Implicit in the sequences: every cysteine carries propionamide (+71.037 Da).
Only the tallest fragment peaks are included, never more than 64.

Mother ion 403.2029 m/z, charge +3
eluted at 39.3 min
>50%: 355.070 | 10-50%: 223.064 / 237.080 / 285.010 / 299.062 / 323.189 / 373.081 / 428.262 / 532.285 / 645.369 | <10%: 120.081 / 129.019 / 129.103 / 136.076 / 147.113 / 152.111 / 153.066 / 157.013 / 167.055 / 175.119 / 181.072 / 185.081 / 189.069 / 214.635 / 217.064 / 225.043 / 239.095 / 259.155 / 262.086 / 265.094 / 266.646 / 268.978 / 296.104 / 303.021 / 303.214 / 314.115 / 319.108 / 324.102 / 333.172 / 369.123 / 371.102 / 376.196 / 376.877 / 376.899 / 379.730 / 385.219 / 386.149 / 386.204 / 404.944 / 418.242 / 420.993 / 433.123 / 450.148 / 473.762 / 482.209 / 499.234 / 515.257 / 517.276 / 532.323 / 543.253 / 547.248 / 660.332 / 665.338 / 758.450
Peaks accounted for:
- y1 +K, 147.113
- y2 +R, 303.214
- y2++, 152.111
- y3 +D, 418.242
- y4 +N, 532.285
- y4++, 266.646
- y5 +L, 645.369
- y5++, 323.189
- y6 +L, 758.450
- y6++, 379.730
- y8++ +GM, 473.762
- b2 +M(+15.99)N, 262.086
- b3 +G, 319.108
- b4 +M, 450.148
- y1-H2O, 129.103
- y4-NH3, 515.257
- b4-CH4SO, 386.149
- b4-NH3, 433.123
- b5-CH4SO, 499.234
Potential peptides:
* M(+15.99)NGMLLNDRK | near certain, 99%
Mods: oxidation on M1; Intensity explained: 28%; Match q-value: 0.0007; Measured neutral mass: 1206.587 Da

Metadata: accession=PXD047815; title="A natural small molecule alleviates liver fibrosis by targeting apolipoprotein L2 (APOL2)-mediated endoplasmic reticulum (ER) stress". Sample origin: Homo sapiens. The sample: strain: LX-2; material: cell lysate; treatment: TGF-β1. The proteins were cleaved with trypsin. Run on Q Exactive, fragmented with HCD.